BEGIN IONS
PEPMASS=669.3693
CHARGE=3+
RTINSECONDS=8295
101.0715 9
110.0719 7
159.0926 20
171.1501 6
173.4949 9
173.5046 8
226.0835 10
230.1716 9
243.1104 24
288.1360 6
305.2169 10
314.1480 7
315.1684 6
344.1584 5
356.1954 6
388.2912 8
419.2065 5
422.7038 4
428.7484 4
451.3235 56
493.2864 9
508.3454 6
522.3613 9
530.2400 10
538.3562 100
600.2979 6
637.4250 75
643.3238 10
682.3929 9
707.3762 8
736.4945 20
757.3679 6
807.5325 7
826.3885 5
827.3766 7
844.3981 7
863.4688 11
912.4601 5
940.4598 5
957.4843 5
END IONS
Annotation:
538.3562: y2
637.4250: y3
451.3235: y1
243.1104: internal NQ
736.4945: y4
159.0926: imm W
643.3238: b5
305.2169: cleaved tag
530.2400: b4
101.0715: imm Q
807.5325: y5
314.1480: internal NQA
827.3766: b7-NH3
844.3981: b7
315.1684: internal LNS
356.1954: internal NQL
288.1360: b2
757.3679: b6
940.4598: b8-NH3
957.4843: b8
826.3885: b7-H2O
344.1584: internal TNQ
Putative peptide: WTNQLNSLNQAVVSK(+304.21)
Conf.: very strong, 99%
Runners-up: n/a
Formula: C82[13C]7H145N23[15N]2O27; Calculated mass: 2005.0917 Da; Error: -2.8 ppm; Explained intensity: 75%; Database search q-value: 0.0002; Source protein: COP9 signalosome complex subunit 2 (Cops2, P61202); Protein positions: 427-441; Observed mass: 2005.086 Da; Order taken from the database: W1-T2, N3-Q4, N9-Q10

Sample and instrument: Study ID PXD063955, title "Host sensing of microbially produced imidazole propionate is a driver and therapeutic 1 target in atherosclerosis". The biological source of the sample is Mus musculus. Enzyme: trypsin. The instrument was Orbitrap Fusion, and the fragmentation method was HCD.